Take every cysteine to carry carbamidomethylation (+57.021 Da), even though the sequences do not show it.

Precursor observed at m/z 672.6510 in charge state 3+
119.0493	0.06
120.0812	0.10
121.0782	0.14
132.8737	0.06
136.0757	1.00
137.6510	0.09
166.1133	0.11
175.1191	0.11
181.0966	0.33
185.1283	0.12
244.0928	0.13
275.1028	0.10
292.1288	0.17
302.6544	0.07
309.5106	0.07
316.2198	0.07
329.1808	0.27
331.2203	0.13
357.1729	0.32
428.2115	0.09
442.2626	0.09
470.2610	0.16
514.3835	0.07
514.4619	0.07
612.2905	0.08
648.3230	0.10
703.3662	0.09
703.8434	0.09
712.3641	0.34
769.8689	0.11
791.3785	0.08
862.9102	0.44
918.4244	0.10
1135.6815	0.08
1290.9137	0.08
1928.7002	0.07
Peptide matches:
1) YQWDQGFFQQEIDRR [strong]
Mods: none
Formula: C91H126N26O27
Calculated monoisotopic mass: 2014.9286 Da
Matched intensity: 54%
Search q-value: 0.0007
Neutral mass: 2014.931 Da
Marked peaks: immonium Y at 136.08, y_13²⁺ at 862.91, y_11²⁺ at 712.36, b_2 at 292.13, y_2 at 331.22, int(DQ) at 244.09, y_1 at 175.12, y_12²⁺ at 769.87, y_2²⁺ at 166.11, immonium F at 120.08, y_14-NH3²⁺ at 918.42, b_2-NH3 at 275.10, y_10²⁺ at 648.32, y_11-NH3²⁺ at 703.84

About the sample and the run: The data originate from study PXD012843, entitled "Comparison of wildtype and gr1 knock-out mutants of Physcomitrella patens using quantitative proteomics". The biological material was derived from Physcomitrium patens. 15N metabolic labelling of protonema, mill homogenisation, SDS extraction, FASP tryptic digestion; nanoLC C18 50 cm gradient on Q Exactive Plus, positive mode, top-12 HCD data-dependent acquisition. The peptides result from digestion with trypsin. Fragmentation: HCD.